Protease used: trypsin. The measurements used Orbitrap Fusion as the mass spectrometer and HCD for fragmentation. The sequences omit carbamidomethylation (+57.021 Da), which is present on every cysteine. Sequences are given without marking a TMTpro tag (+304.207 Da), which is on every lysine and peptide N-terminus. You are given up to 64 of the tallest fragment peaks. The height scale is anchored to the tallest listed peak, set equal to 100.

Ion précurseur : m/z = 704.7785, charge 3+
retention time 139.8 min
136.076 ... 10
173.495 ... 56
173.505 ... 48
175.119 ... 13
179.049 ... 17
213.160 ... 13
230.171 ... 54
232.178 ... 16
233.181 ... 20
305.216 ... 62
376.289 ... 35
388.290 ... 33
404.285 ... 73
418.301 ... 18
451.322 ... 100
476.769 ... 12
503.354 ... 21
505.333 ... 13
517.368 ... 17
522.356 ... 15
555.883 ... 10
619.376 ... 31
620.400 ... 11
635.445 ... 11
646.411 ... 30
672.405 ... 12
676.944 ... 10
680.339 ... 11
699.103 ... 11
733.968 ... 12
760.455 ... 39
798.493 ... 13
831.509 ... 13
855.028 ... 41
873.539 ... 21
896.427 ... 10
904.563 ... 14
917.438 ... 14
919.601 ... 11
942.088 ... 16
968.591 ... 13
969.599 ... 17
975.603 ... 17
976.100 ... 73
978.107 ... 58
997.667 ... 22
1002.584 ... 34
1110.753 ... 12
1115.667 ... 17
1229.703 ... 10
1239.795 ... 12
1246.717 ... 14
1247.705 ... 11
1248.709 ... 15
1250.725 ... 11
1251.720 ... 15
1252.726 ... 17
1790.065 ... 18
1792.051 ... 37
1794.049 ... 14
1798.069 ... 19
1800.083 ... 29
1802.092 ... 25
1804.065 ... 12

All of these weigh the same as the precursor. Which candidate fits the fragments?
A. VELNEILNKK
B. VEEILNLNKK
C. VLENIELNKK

Option C, VLENIELNKK. How many b and y ions match? 14 for A, 10 for B and 19 for C.

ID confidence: 0.99
Peak annotations: 451.322 y1, 997.667 y3, 1110.753 y4, 555.883 y4^2, 1239.795 y5, 620.400 y5^2, 676.944 y6^2, 733.968 y7^2, 798.493 y8^2, 855.028 y9^2, 404.285 b1, 517.368 b2, 646.411 b3, 760.455 b4, 873.539 b5, 1002.584 b6, 1115.667 b7, 1229.703 b8, 831.509 b9^2, 376.289 a1, 699.103 precursor-NH3^3, 305.216 whole tag